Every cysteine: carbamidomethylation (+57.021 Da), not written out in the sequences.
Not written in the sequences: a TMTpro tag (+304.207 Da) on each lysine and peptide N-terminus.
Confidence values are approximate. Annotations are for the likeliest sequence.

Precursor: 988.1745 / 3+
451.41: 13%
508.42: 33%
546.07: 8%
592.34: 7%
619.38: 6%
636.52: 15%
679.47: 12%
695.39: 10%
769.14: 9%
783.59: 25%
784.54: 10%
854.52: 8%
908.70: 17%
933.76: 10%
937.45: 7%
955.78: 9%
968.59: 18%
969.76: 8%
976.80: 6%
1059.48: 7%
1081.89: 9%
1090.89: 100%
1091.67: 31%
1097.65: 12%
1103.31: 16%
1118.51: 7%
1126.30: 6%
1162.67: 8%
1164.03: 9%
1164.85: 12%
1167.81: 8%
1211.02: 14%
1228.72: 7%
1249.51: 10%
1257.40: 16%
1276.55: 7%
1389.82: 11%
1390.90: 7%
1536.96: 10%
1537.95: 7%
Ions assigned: 451.41 (y1 +K); 508.42 (y2 +G); 636.52 (y3 +Q); 783.59 (y4 +F); 854.52 (y5 +A); 968.59 (y6 +N); 1097.65 (y7 +E); 937.45 (y14^2+); 592.34 (b3 +SAE); 679.47 (b4 +S); 546.07 (b8^2+); 1389.82 (b11 +ADL); 695.39 (b11^2+); 1536.96 (b12 +F); 769.14 (b12^2+); 933.76 (b15^2+ +TDL); 1090.89 (b18^2+ +ENA); 1164.03 (b19^2+ +F); 1081.89 (b18-H2O^2+); 784.54 (y4 iso1); 969.76 (y6 iso1); 1390.90 (b11 iso1); 1537.95 (b12 iso1)
Shortlist:
- SAESPQDAADLFTDLENAFQGK (99%)
Mods: only the fixed ones
Precursor error: +5.5 ppm
Matched intensity: 66%
Protein: Gamma-tubulin complex component 3 (TUBGCP3, Q96CW5)
Neutral mass: 2961.502 Da

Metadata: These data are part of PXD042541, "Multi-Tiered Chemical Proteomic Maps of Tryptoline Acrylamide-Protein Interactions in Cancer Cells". The sample was obtained from Homo sapiens. The sample: strain: Ramos; material: cells. Proteins were cut into peptides with trypsin. Fragmented by CID. Fragments were measured at unit resolution, so match them within 0.5 m/z.